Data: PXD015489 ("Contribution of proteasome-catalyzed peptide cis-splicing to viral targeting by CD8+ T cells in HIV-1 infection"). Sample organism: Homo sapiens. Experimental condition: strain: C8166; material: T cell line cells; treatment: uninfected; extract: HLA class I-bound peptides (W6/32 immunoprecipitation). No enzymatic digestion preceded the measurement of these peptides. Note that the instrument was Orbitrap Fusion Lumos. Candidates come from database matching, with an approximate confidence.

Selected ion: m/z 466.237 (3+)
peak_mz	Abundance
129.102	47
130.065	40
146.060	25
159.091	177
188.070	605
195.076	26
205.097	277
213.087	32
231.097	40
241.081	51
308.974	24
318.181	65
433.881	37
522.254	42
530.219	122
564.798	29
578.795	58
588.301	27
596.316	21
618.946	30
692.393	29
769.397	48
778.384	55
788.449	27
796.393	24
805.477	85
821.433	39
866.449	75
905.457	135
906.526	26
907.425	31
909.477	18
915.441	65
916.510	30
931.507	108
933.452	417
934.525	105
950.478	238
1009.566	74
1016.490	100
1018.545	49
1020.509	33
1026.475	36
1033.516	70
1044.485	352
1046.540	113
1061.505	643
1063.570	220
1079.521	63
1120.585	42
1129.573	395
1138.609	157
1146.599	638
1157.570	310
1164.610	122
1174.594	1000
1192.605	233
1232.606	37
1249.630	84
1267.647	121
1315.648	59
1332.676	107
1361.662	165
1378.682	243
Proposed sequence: EEEARKAHQLW [very strong, 99%]
Elemental formula: C61H93N19O19; Calculated monoisotopic mass: 1395.6895 Da; Cleavages seen: 5 of 10; Species: Homo sapiens
Fragment assignments:
1174.594 → b10-H2O
1061.505 → b9-H2O
933.452 → b8-H2O
205.097 → y1
1192.605 → b10
159.091 → W immonium
1138.609 → y9
1164.610 → a10
1267.647 → y10
1249.630 → y10-H2O
1009.566 → y8
318.181 → y2
1079.521 → b9
241.081 → b2-H2O
231.097 → a2
796.393 → b7-H2O